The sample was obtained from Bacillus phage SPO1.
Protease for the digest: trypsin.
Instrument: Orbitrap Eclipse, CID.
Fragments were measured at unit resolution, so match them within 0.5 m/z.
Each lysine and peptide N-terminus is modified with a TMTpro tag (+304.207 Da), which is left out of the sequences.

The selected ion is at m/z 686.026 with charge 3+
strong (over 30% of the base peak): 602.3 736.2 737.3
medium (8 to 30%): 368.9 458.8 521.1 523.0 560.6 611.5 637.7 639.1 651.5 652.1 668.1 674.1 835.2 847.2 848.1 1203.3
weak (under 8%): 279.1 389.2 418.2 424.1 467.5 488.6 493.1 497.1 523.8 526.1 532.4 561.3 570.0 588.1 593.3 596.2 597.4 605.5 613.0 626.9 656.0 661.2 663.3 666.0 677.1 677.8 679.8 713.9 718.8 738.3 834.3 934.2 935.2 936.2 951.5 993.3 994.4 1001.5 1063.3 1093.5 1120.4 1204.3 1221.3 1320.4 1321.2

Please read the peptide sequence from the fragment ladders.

Neutral mass 2055.056 Da (precursor m/z 686.026, 3+).

Take water plus a proton (19.018) as the start and read the y series from the C-terminus:
y ion 526.1: +507.1 = residues not identified by this step
y ion 639.1: +113.0 = L/I
y ion 736.2: +97.1 = P
y ion 835.2: +99.0 = V
y ion 993.3: +158.1 = perhaps A + S, or G + T (order unknown)
Delta (MH+ - last y): 1062.8 = residues not identified by this step

b series, N-terminal residue first, counted from a proton (1.007):
b2 521.1: +520.1 = perhaps C + L/I, or D + T, or E + S, after taking off the terminal +304.21 (order unknown)
b4 847.2: +326.1 = possibly Y + Y
b5 934.2: +87.0 = S
b6 1063.3: +129.1 = E
b7 1120.4: +57.1 = G
b8 1221.3: +100.9 = T
b9 1320.4: +99.1 = V

That gives [520.1][326.1]SEGTVPL[507.1]; these steps do not settle the rest. Any L could be I.

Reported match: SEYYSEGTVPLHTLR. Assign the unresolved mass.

Gap 520.1 -> [TMTpro]-SE (520.282)
Gap 326.1 -> YY (326.127)
Gap 507.1 -> HTLR (507.292)
Its calculated mass is 2055.060 Da, and the precursor gives 2055.056.

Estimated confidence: 99%
Matched peaks: 526.1 y4, 639.1 y5, 736.2 y6, 835.2 y7, 418.2 y7++, 993.3 y9, 497.1 y9++, 521.1 b2, 847.2 b4, 934.2 b5, 1063.3 b6, 1120.4 b7, 560.6 b7++, 1221.3 b8, 611.5 b8++, 1320.4 b9, 834.3 b12++, 1203.3 b8-H2O, 602.3 b8-H2O++, 651.5 b9-H2O++, 493.1 a2, 368.9 y6++ or y10-H2O+++, 737.3 y6 13C, 848.1 b4 13C, 935.2 b5 13C, 994.4 y9 13C, 1204.3 b8-H2O 13C, 1321.2 b9 13C